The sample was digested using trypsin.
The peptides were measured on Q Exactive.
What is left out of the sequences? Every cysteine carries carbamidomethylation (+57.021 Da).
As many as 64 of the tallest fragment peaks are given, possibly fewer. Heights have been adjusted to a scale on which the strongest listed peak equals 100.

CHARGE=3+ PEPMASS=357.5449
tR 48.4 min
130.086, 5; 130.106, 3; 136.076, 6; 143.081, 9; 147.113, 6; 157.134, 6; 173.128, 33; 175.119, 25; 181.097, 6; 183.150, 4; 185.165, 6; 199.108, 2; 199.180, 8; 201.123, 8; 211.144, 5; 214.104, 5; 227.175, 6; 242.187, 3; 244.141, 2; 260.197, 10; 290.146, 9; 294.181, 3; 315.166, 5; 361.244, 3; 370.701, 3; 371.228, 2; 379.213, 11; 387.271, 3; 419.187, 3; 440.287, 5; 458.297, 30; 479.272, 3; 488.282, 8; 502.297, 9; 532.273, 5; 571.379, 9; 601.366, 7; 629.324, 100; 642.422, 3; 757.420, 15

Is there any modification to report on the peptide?
No reportable modification.

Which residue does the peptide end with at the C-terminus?
R (arginine).

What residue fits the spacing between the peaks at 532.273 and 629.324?
The gap amounts to 97.051; the matching residue is proline (P) at residue mass 97.053.

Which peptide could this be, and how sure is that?
ISIKPLEDR (confident, 99%)

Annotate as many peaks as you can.
173.128 a2; 175.119 y1; 183.150 int. PL-CO; 201.123 b2; 211.144 int. PL; 242.187 int. IK; 290.146 y2; 315.166 y5²⁺; 370.701 y6-NH3²⁺; 379.213 y6²⁺; 419.187 y3; 479.272 y8²⁺; 532.273 y4; 629.324 y5; 757.420 y6

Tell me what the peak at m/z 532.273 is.
You are looking at y4 at m/z 532.273, which corresponds to the last 4 residues (LEDR), charge 1+.

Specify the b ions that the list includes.
b2.

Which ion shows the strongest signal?
The ion y5 gives the peak at m/z 629.324; it corresponds to the last 5 residues (PLEDR), charge 1+.